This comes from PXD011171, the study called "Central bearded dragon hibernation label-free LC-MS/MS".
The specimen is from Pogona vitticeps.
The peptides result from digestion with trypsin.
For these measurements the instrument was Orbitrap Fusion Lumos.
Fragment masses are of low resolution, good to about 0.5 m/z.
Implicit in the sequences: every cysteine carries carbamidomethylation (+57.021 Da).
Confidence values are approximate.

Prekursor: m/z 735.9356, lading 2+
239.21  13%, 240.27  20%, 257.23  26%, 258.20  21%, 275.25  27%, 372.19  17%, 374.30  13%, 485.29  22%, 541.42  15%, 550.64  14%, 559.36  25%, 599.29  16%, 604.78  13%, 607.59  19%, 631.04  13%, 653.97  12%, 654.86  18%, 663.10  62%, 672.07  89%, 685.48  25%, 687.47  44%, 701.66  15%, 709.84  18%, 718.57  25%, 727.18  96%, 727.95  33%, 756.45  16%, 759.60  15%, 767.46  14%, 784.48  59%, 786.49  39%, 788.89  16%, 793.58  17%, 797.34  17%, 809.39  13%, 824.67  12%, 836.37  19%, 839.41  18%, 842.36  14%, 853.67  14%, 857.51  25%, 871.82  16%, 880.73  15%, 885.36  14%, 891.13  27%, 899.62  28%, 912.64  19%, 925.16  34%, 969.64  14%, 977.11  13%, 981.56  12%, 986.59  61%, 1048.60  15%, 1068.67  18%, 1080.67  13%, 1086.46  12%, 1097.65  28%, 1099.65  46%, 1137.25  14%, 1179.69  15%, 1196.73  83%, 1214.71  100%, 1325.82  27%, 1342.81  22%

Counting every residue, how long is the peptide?
Its length is 13 residues.

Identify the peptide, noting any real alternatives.
KQDLSLVKNAVQK
Probability correct: 99%
Alternatives: none close

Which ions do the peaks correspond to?
b2-H2O+ (239.21); b2+ (257.23); y2+ (275.25); b3+ (372.19); y3+ (374.30); b4+ (485.29); y5-H2O+ or y10-H2O++ (541.42); y10++ (550.64); y5+ (559.36); b12++ or y12-H2O++ (663.10); y12++ (672.07); b6+ (685.48); y6+ (687.47); precursor-H2O++ (727.18); a7+ (756.45); b7-NH3+ (767.46); b7+ (784.48); y7+ (786.49); y8+ (899.62); b8+ (912.64); y9-NH3+ (969.64); y9+ (986.59); b10-NH3+ (1080.67); b10+ (1097.65); y10+ (1099.65); b11-NH3+ (1179.69); b11+ (1196.73); y11+ (1214.71); y12+ (1342.81)

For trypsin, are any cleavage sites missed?
2: after K1 and K8.

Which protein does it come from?
V-type proton ATPase subunit E 1 (ATP6V1E1, A0A6J0TB53), residues 138 to 150.